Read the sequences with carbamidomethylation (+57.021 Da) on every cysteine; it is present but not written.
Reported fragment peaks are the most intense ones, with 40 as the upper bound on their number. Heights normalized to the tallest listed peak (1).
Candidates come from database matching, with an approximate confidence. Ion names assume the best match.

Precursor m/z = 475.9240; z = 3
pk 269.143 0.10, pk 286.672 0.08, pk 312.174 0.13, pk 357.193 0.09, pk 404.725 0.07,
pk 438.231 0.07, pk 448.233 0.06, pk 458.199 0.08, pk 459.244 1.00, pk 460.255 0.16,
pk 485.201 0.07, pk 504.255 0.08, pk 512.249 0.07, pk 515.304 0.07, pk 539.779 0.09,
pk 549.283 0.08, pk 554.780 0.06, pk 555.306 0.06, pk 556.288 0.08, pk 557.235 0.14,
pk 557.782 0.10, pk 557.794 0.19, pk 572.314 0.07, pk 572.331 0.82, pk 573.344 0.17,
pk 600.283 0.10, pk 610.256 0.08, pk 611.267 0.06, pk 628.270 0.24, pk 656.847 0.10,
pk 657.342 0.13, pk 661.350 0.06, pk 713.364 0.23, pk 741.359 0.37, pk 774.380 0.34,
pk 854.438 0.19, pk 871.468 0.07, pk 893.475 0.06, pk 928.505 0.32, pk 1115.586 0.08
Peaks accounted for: 312.174 is y2 +HR, 459.244 is y3 +F, 572.331 is y4 +L, 286.672 is y4++, 871.468 is y7 +DAI, 928.505 is y8 +G, 557.794 is y9++ +W, 656.847 is y11++ +PT, 438.231 is y11+++, 741.359 is b7, 854.438 is b8 +I, 555.306 is y4-NH3, 549.283 is y9-NH3++, 713.364 is a7, 557.235 is internal PTWGD, 628.270 is internal PTWGDA
Likeliest peptide: IPTWGDAILFHR
Confidence: confident
PTMs: none
Formula: C68H100N18O16
Bond coverage: 8 of 11

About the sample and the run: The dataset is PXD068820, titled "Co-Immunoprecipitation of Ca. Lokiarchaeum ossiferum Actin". Sample source (organism): Candidatus Lokiarchaeum ossiferum. The sample: material: formaldehyde-crosslinked cell lysate; treatment: IgG beads (control); extract: immunoprecipitation, on-bead digest. Proteolytic enzyme: trypsin. The mass spectrometer used for acquisition was timsTOF HT.